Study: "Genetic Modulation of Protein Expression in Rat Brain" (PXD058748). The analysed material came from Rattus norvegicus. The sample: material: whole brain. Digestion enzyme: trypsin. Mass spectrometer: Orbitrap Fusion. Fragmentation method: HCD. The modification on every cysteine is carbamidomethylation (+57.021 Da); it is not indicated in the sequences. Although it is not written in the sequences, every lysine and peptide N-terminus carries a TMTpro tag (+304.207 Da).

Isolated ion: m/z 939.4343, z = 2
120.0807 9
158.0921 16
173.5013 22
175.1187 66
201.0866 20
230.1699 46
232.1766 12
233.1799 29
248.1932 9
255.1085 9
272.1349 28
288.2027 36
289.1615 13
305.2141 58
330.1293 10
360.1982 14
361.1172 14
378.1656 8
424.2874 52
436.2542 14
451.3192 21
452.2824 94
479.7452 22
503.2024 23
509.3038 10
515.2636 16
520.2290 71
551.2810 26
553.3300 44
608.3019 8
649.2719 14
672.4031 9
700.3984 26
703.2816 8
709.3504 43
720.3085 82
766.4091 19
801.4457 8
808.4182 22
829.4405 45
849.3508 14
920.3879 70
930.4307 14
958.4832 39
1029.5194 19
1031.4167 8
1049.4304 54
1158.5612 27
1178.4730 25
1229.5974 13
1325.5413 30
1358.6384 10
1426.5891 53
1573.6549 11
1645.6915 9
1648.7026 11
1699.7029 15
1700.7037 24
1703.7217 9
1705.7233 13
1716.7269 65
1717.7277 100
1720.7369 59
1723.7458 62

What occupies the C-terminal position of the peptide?
Arginine (R)

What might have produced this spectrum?
FTFEEAEAECANR, probability 99%

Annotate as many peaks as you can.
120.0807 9 imm(F)
158.0921 16 y1-NH3
173.5013 22 none
175.1187 66 y1
201.0866 20 internal EA
230.1699 46 none
232.1766 12 none
233.1799 29 none
248.1932 9 none
255.1085 9 none
272.1349 28 y2-NH3
288.2027 36 none
289.1615 13 y2
305.2141 58 whole tag
330.1293 10 internal EEA
360.1982 14 y3
361.1172 14 internal AEC
378.1656 8 internal TFE
424.2874 52 a1
436.2542 14 none
451.3192 21 none
452.2824 94 b1
479.7452 22 none
503.2024 23 y4-NH3
509.3038 10 none
515.2636 16 none
520.2290 71 y4
551.2810 26 none
553.3300 44 b2
608.3019 8 none
649.2719 14 y5
672.4031 9 a3
700.3984 26 b3
703.2816 8 y6-NH3
709.3504 43 none
720.3085 82 y6
766.4091 19 none
801.4457 8 a4
808.4182 22 none
829.4405 45 b4
849.3508 14 y7
920.3879 70 y8
930.4307 14 parent-H2O++
958.4832 39 b5
1029.5194 19 b6
1031.4167 8 y9-H2O
1049.4304 54 y9
1158.5612 27 b7
1178.4730 25 y10
1229.5974 13 b8
1325.5413 30 y11
1358.6384 10 b9
1426.5891 53 y12
1573.6549 11 none
1645.6915 9 none
1648.7026 11 none
1699.7029 15 none
1700.7037 24 none
1703.7217 9 none
1705.7233 13 none
1716.7269 65 none
1717.7277 100 none
1720.7369 59 none
1723.7458 62 none